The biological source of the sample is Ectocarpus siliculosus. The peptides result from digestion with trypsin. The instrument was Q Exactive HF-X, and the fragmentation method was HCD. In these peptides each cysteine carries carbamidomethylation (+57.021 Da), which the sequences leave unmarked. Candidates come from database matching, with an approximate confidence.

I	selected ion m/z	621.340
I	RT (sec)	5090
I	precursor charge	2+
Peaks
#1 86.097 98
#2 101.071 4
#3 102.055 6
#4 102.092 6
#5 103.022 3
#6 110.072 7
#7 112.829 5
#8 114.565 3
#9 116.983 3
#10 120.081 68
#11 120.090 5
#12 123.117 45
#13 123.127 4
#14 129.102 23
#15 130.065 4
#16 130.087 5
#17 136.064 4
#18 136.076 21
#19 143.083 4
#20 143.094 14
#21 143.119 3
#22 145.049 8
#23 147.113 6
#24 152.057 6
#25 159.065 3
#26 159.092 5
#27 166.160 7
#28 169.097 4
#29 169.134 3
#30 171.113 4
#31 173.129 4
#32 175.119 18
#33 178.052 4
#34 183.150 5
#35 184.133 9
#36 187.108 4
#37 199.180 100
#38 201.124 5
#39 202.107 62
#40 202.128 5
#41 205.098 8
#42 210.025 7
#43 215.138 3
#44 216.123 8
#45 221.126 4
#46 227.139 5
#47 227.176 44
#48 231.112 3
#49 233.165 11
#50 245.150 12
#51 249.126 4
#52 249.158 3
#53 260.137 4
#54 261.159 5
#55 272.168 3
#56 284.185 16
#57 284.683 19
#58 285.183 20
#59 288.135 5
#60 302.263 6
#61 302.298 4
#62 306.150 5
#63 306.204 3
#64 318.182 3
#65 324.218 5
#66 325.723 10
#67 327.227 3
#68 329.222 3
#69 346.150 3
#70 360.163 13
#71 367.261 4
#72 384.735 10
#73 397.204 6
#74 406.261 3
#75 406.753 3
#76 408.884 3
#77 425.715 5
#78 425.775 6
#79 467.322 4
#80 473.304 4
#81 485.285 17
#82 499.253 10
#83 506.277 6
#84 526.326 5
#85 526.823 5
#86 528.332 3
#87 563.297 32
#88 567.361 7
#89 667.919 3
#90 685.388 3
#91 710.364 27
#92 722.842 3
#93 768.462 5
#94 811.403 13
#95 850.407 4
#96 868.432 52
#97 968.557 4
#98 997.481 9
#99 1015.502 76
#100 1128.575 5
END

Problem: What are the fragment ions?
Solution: y1+ +R (175.119), y4+ +SLM (506.277), y5+ +G (563.297), y6+ +F (710.364), y8+ +GT (868.432), y9+ +F (1015.502), y10+ +L (1128.575), b2+ +LL (227.176), y7-H2O++ (397.204), y8-H2O++ (425.715), y9-H2O++ (499.253), a2+ (199.180), internal SL-CO (173.129), internal SL (201.124), internal FG (205.098), internal LF-CO (233.165), internal LF (261.159), internal LFG (318.182), Imm-L/I (86.097), Imm-F (120.081)

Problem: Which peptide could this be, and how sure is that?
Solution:
#1 LLFGTFGSLMR (99%)

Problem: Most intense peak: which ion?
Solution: The peak at m/z 199.180 belongs to a2+, i.e. the first 2 residues (LL), charge 1+, minus CO.